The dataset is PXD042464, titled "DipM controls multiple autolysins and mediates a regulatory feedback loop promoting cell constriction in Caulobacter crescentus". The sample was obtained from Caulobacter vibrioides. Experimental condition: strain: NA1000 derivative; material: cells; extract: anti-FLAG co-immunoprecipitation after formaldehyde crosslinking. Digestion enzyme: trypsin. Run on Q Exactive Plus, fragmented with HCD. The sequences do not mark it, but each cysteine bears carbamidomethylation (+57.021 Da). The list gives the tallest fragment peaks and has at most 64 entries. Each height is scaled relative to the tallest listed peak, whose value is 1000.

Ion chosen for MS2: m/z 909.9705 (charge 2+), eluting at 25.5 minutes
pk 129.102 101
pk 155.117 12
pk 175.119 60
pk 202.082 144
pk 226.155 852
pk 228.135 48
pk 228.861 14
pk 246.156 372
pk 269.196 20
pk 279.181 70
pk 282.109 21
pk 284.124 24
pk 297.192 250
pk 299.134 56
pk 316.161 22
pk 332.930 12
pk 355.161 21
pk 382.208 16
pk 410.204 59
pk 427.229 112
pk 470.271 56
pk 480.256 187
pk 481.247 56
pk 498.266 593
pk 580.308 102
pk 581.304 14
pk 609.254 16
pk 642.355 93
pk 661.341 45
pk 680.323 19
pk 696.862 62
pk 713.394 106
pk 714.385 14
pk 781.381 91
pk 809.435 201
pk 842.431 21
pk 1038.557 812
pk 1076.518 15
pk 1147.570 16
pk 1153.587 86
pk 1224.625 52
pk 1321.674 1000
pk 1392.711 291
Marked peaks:
  1321.674 y13
  226.155 internal PK
  1038.557 y10
  498.266 b5
  246.156 y2
  1392.711 y14
  297.192 internal PKA
  809.435 y16^2
  480.256 b5-H2O
  202.082 b2
  427.229 b4
  713.394 y7
  580.308 internal PKAPAD
  642.355 y6
  781.381 b8
  1153.587 y11
  696.862 y14^2
  175.119 y1
  410.204 b4-NH3
  470.271 a5
  299.134 b3
  1224.625 y12
  661.341 y13^2
  284.124 internal PAD
  842.431 y8
  355.161 internal APAD
  282.109 b3-NH3
Peptide: SNPKAPADPVEAPAIDAR, very high
Theoretical neutral mass: 1817.9272 Da; Precursor mass error: -0.4 ppm; Cleavages seen: 12 of 17; Neutral mass: 1817.926 Da; Stretches of unproven order: S1-N2, P9-V10, P13-D16